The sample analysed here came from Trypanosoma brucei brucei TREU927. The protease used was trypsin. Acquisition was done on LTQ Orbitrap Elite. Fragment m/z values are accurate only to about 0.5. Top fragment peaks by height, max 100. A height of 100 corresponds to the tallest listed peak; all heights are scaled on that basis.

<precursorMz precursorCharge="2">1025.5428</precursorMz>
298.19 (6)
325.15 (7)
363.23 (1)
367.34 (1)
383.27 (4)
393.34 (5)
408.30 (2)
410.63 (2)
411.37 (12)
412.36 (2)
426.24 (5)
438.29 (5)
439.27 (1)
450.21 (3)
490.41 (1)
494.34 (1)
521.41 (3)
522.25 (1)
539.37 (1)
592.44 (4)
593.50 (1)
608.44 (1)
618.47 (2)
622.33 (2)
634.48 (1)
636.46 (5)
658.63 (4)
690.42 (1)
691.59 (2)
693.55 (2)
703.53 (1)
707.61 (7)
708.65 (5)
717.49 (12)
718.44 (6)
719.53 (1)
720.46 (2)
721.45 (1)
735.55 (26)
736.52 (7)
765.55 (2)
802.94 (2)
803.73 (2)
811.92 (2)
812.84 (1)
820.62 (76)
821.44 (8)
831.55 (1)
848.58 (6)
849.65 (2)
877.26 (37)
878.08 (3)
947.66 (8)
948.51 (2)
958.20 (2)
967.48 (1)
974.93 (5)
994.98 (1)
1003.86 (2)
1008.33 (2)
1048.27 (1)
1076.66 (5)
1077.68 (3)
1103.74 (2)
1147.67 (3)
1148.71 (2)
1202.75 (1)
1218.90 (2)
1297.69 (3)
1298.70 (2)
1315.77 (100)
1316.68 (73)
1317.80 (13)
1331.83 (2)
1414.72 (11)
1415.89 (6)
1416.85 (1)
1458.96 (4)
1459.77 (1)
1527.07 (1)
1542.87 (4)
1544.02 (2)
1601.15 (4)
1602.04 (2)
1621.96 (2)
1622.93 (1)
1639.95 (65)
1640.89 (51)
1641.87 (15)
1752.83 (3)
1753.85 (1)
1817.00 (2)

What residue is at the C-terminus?
Residue: lysine (K).

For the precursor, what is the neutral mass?
2049.071 Da, obtained as 2 × (m/z − 1.00728).

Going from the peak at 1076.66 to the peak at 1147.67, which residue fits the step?
The gap is 71.01, which matches alanine (A), residue mass 71.04.

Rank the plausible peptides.
TPVLPQVPAAEVQQAASESK
How sure: 0.99

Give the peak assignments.
298.19 -> b3; 393.34 -> b4-H2O; 411.37 -> b4; 412.36 -> b4 13C; 450.21 -> y4; 521.41 -> y5; 522.25 -> y5 13C; 592.44 -> y6; 593.50 -> y6 13C; 618.47 -> b6-H2O; 636.46 -> b6; 658.63 -> y13²⁺; 707.61 -> a7; 717.49 -> b7-H2O; 720.46 -> y7; 735.55 -> b7; 736.52 -> b7 13C; 820.62 -> y16²⁺; 848.58 -> y8; 849.65 -> y8 13C; 877.26 -> y17²⁺; 947.66 -> y9; 948.51 -> y9 13C; 1076.66 -> y10; 1077.68 -> y10 13C; 1103.74 -> b11; 1147.67 -> y11; 1148.71 -> y11 13C; 1202.75 -> b12; 1297.69 -> y13-H2O; 1315.77 -> y13; 1316.68 -> y13 13C; 1414.72 -> y14; 1415.89 -> y14 13C; 1458.96 -> b14; 1459.77 -> b14 13C; 1542.87 -> y15; 1544.02 -> y15 13C; 1601.15 -> b16; 1602.04 -> b16 13C; 1639.95 -> y16; 1640.89 -> y16 13C; 1817.00 -> b18

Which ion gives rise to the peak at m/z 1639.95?
The peak at m/z 1639.95 is assigned to y16, which represents the last 16 residues (PQVPAAEVQQAASESK), charge 1+.